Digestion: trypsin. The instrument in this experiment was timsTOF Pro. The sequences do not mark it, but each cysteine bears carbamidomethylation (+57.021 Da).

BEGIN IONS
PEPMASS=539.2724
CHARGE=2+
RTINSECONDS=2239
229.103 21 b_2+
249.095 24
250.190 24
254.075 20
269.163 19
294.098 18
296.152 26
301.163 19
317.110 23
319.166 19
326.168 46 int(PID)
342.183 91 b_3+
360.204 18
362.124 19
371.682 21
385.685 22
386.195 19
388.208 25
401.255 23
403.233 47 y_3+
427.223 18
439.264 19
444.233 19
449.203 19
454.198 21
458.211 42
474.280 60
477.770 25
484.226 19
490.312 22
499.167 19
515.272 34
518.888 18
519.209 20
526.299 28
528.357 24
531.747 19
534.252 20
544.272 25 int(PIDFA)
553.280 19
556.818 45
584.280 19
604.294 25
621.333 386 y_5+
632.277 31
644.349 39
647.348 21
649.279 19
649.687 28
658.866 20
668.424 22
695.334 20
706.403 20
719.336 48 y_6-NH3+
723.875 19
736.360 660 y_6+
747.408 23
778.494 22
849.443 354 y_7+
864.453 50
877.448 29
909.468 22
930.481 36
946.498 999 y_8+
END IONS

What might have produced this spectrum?
MPIDFAVER
Match confidence: 98%

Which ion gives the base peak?
The peak at m/z 946.498 is y_8+: the last 8 residues (PIDFAVER), charge 1+.

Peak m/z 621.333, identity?
m/z 621.333 is identified as y_5+, representing the last 5 residues (FAVER), charge 1+.

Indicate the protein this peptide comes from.
Metalloprotease MmpA (mmpA, Q9A710), residues 194 to 202.